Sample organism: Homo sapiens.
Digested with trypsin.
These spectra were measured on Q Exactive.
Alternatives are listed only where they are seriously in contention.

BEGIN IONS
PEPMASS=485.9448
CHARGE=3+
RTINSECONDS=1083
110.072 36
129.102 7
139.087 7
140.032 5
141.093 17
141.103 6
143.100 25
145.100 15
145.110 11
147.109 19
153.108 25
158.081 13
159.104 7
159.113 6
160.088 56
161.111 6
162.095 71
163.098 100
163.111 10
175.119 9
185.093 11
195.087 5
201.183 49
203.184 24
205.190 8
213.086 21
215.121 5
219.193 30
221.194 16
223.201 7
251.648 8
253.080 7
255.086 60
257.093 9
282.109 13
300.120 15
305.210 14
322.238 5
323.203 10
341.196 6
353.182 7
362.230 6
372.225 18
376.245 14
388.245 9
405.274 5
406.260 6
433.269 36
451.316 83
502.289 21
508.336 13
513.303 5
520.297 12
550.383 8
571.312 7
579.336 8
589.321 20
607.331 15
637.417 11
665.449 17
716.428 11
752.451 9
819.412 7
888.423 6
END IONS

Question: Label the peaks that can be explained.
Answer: y1 +K[iTRAQ8plex] 451.32, y2 +V 550.38, y3 +S 637.42, b1 +[iTRAQ8plex]-Q 433.27, b2 +S 520.30, b3 +S 607.33, b5 +PD 819.41, b2-H2O 502.29, b3-H2O 589.32, a1 405.27, a3 579.34, SPD-H2O internal 282.11, SPD internal 300.12, cleaved tag 305.21

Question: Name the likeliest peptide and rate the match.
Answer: [iTRAQ8plex]-QSSPDSVK[iTRAQ8plex], 0.99

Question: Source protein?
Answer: Collagen alpha-3(VI) chain (COL6A3, P12111), residues 1939 to 1946.

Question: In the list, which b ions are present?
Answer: b1, b2, b3 and b5.

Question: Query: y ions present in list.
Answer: y1, y2 and y3.